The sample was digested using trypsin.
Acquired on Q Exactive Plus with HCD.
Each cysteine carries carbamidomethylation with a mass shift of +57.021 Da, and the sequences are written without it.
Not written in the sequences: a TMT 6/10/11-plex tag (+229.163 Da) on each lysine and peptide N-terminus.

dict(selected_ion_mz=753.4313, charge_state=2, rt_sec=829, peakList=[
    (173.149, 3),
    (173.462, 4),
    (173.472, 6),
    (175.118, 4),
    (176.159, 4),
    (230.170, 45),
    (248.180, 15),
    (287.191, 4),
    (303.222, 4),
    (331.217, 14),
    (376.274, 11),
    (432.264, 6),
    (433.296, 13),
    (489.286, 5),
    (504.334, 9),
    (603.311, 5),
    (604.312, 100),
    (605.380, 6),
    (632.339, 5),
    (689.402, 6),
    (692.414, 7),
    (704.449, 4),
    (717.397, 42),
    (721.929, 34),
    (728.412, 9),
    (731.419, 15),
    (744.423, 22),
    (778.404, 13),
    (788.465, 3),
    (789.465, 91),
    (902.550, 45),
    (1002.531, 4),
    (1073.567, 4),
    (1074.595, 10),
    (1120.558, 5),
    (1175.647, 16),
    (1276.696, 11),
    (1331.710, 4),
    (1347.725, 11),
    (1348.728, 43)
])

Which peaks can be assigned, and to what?
* 376.274 = y1 +K
* 433.296 = y2 +G
* 504.334 = y3 +A
* 605.380 = y4 +T
* 692.414 = y5 +S
* 789.465 = y6 +P
* 902.550 = y7 +I
* 1074.595 = y9 +GD
* 1175.647 = y10 +T
* 331.217 = b1 +T
* 432.264 = b2 +T
* 489.286 = b3 +G
* 604.312 = b4 +D
* 717.397 = b5 +I
* 1002.531 = b8 +PST
* 1073.567 = b9 +A
* 303.222 = a1
* 689.402 = a5
* 744.423 = precursor-H2O^2
* 230.170 = whole tag

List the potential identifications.
TTGDIPSTAGK
Match confidence: 99%